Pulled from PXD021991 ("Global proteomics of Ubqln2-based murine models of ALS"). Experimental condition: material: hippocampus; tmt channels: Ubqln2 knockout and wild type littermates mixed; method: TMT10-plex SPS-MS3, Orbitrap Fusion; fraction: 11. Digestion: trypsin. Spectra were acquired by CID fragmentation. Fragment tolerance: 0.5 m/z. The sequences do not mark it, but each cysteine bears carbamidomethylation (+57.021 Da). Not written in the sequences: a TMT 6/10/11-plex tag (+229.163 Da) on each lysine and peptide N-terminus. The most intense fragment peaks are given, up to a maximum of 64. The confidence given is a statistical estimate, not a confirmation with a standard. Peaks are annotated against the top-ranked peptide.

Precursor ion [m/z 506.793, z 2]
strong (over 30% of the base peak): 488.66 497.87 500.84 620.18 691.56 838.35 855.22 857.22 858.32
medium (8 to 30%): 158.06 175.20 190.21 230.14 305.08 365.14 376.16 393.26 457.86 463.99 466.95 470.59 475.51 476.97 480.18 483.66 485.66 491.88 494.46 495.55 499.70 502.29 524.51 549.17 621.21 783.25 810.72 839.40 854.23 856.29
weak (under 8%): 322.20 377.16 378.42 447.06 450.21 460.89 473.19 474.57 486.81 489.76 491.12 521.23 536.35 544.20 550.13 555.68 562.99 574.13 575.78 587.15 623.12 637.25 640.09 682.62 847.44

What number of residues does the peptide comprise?
7 amino acid residues.

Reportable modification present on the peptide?
No.

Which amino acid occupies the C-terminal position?
R = arginine.

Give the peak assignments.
[(175.20, "y1 +R"), (322.20, "y2 +F"), (463.99, "y4 +AA"), (620.18, "y6 +GV"), (450.21, "b2 +YG"), (549.17, "b3 +V"), (691.56, "b5 +AA"), (838.35, "b6 +F"), (158.06, "y1-NH3"), (305.08, "y2-NH3"), (376.16, "y3-NH3"), (365.14, "a1"), (521.23, "a3"), (393.26, "y3 or b1"), (497.87, "prec-H2O++"), (550.13, "b3 M+1"), (621.21, "y6 M+1"), (839.40, "b6 M+1")]

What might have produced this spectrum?
YGVAAFR
Est. probability: 0.98
Other candidates: none

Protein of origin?
Regulator of G-protein signaling 8 (RGS8, P57771, Homo sapiens), residues 65 to 71; number of other genes with the same peptide: 1.

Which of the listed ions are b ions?
b2, b3, b5 and b6.

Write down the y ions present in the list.
y1, y2, y4 and y6.